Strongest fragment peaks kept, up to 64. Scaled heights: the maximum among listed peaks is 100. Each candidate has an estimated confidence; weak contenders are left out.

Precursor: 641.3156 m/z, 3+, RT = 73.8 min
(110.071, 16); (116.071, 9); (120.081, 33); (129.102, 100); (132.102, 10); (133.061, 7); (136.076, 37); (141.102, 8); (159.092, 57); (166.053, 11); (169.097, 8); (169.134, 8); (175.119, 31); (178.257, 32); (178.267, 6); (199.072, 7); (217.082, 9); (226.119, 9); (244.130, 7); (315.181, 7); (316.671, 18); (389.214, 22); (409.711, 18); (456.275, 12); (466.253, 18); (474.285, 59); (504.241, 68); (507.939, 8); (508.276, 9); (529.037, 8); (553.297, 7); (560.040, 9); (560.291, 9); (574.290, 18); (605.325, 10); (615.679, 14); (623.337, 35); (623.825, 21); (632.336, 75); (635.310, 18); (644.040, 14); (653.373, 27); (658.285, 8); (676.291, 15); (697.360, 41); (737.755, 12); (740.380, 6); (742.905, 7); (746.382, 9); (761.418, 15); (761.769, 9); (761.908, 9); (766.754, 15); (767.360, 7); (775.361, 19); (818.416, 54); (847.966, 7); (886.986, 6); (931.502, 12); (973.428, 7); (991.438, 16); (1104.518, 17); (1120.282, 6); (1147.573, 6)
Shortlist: {"(-17.03)-QSSDKFVSELWKDVDR": "confident"}
Modified residues: cyclisation to pyroglutamate on the N-terminus; Theoretical neutral mass: 1920.9218 Da; Error: +1.7 ppm; Cleavages seen: 10 of 15; Protein: Myosin-9 (MYH9, P35579); Position in protein: 602-617; Observed mass: 1920.925 Da; Residues whose order the peaks leave open: Q1-S2, S3-K5, S8-E9, V14-D15
Identified fragments: 120.081 -> F immonium, 159.092 -> W immonium, 175.119 -> y1, 199.072 -> b2, 217.082 -> internal-SE, 244.130 -> internal-DK, 315.181 -> internal-WK, 316.671 -> y5^2, 389.214 -> y3, 409.711 -> y6^2, 466.253 -> y7^2, 504.241 -> y4, 574.290 -> y9^2, 623.825 -> y10^2, 632.336 -> y5, 635.310 -> precursor-H2O^3, 658.285 -> b6-H2O, 676.291 -> b6, 697.360 -> y11^2, 767.360 -> b13^2, 775.361 -> b7, 818.416 -> y6, 931.502 -> y7, 973.428 -> b9-H2O, 991.438 -> b9, 1104.518 -> b10, 1147.573 -> y9

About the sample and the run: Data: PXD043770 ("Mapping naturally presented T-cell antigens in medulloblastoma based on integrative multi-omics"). Source species: Homo sapiens. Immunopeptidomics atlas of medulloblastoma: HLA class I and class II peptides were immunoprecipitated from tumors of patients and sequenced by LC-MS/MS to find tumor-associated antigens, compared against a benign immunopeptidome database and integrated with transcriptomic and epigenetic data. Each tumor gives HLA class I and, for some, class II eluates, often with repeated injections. Sample details: material: brain tumor tissue; clinical group: medulloblastoma; extract: HLA class II immunoprecipitation (Tü39 and L243). The experiment did not involve protease digestion of the sample. Instrument: Orbitrap Fusion Lumos (fragmentation by HCD).